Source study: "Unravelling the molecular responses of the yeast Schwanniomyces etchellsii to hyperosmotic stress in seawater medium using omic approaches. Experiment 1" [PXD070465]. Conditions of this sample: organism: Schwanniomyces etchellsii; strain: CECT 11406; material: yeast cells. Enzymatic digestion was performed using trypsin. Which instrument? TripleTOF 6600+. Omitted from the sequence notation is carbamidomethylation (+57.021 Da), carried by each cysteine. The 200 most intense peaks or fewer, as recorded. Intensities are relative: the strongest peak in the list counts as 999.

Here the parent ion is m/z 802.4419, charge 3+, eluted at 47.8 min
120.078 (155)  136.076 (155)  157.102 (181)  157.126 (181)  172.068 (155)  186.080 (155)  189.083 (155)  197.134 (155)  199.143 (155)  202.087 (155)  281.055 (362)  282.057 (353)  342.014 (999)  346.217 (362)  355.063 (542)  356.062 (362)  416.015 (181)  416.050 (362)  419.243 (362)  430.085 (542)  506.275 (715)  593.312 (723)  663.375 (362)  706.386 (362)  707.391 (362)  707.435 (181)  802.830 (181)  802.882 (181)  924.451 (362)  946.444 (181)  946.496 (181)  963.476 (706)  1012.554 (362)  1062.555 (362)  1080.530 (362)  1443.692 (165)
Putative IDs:
* VILFVGDGSLQLTVQELSSMIR - 0.90
Modified residues: none; Precursor mass error: +0.1 ppm; Intensity explained: 30%; Cleavages seen: 6 of 21
What each peak is: 120.08 imm. F; 419.24 y3; 506.28 y4; 593.31 y5; 706.39 y6; 946.44 y8-NH3; 963.48 y8; 1062.56 y9